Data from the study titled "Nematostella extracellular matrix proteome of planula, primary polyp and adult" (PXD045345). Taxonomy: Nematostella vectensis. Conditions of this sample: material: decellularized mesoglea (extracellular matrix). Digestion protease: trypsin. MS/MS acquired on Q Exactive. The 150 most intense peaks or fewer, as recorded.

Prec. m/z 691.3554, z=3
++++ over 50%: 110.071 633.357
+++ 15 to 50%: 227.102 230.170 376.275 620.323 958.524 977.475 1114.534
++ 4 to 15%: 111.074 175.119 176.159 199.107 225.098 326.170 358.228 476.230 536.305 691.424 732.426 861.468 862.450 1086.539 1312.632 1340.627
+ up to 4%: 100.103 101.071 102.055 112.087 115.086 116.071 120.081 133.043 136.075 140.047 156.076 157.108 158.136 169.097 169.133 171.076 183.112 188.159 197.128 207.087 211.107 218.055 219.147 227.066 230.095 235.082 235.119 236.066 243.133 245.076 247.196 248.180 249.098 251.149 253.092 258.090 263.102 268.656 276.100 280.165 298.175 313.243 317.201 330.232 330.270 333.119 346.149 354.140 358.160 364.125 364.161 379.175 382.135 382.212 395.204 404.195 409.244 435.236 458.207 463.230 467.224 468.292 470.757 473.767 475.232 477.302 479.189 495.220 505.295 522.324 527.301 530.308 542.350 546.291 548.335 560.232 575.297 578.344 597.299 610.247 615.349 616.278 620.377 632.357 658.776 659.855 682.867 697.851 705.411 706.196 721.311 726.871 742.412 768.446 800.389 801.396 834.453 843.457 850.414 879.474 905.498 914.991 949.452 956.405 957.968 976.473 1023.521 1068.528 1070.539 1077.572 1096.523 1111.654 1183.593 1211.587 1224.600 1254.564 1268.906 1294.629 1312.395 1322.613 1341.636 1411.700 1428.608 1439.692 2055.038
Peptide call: (tmt)-QFDIEDHPEVPC(cam)K(tmt) (prob. 99%)
Modifications: a TMT 6/10/11-plex tag on the N-terminus, carbamidomethylation on C12 and a TMT 6/10/11-plex tag on K13; Elemental formula: C86[13C]8H144N20[15N]2O28S; Calculated monoisotopic mass: 2071.0450 Da; Matched intensity: 84%; Bonds covered: 11 of 12; Protein match: C2 domain-containing protein (NEMVEDRAFT_v1g50027, A7SHC4); Organism: Nematostella vectensis; Observed mass: 2071.044 Da; Residues the ladder does not order: I4-E5
Peak identities: y1 at 376.28, y2 at 536.31, y2++ at 268.66, y3 at 633.36, y4 at 732.43, y5 at 861.47, y6 at 958.52, y10++ at 726.87, b1 at 358.23, b2 at 505.30, b3 at 620.32, b5 at 862.45, b6 at 977.48, b7 at 1114.53, b8 at 1211.59, b9 at 1340.63, b10 at 1439.69, y3-H2O at 615.35, y5-H2O at 843.46, y6-H2O++ at 470.76, y7-H2O at 1077.57, b7-H2O at 1096.52, b9-H2O at 1322.61, a1 at 330.23, a2 at 477.30, a5 at 834.45, a7 at 1086.54, a8 at 1183.59, a9 at 1312.63, a10 at 1411.70, internal VP-CO at 169.13, internal VP at 197.13, internal PE-CO at 199.11, internal DH-CO at 225.10, internal ED-H2O at 227.07, internal PE at 227.10, internal PC(cam)-CO at 230.10, internal HP at 235.12, internal IE at 243.13, internal ED at 245.08, internal DH at 253.09, internal PC(cam) at 258.09, internal FD at 263.10, internal PEV at 326.17, internal HPE-H2O at 346.15, internal DIE at 358.16, internal EDH-H2O at 364.13, internal HPE at 364.16, internal EDH at 382.14, internal HPEV at 463.23, internal EDHP at 479.19, internal IEDH at 495.22, immonium Q at 101.07, immonium E at 102.06, immonium H at 110.07, immonium F at 120.08, immonium C(cam) at 133.04, intact tag at 230.17, immonium H iso1 at 111.07, b9 iso1 at 1341.64